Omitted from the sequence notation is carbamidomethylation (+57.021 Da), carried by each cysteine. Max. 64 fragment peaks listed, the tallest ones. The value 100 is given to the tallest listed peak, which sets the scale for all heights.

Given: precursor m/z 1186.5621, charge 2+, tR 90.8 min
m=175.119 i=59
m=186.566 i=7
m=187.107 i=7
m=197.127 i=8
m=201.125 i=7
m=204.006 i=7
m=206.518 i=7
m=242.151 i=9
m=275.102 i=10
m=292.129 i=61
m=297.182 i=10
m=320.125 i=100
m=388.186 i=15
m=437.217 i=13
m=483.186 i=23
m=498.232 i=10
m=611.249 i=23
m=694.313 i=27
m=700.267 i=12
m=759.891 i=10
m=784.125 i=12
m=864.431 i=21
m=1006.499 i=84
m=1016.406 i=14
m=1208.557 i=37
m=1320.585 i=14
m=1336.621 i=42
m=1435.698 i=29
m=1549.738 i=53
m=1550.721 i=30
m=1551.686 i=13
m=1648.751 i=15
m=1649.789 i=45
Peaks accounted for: 175.119 = y1+ | 242.151 = int(QI) | 292.129 = a3+ | 320.125 = b3+ | 437.217 = y3+ | 483.186 = b4+ | 611.249 = b5+ | 694.313 = y5+ | 864.431 = y7+ | 1006.499 = y9+ | 1208.557 = y11+ | 1336.621 = y12+ | 1435.698 = y13+ | 1549.738 = y14+
First choice: DGFYQIVNVQSDAAAVQEFDR, secure
Calculated monoisotopic mass: 2371.1081 Da
Precursor error: +0.7 ppm
Share of listed intensity explained: 70%
Cleavages seen: 12 of 20
Precursor neutral mass: 2371.110 Da

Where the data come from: Digestion was done with trypsin.